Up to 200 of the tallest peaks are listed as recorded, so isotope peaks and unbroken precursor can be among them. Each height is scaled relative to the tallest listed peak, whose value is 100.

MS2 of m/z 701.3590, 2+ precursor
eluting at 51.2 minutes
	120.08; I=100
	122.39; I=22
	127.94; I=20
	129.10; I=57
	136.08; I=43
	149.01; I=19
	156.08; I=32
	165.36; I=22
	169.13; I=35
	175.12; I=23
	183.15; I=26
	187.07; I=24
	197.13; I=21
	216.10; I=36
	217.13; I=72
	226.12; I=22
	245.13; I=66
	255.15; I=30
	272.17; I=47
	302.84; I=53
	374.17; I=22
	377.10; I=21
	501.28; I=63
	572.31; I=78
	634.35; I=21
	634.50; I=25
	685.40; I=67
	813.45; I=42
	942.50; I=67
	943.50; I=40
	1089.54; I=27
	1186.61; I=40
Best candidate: TNPFEQLAAASPR, 0.99
Modifications: none
Chemical formula: C61H96N18O20
Monoisotopic mass: 1400.7048 Da
Matched intensity: 62%
Cleavages seen: 8 of 12
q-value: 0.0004
Precursor neutral mass: 1400.703 Da
Specificity: one end was not made by the enzyme
Stretches of unproven order: T1-N2, P3-F4, A9-S11
What each peak is: 120.08 immonium F, 175.12 y1, 216.10 b2, 217.13 int PF-CO, 245.13 int PF, 255.15 y2-NH3, 272.17 y2, 374.17 int PFE, 501.28 y5, 572.31 y6, 685.40 y7, 813.45 y8, 942.50 y9, 943.50 y9 isotope, 1186.61 y11

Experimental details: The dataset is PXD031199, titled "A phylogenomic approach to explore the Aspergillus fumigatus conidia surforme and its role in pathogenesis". Experimental condition: material: conidial surface peptides (trypsin shaving); medium: potato dextrose agar. Proteolytic enzyme: trypsin. Acquired on Q Exactive HF.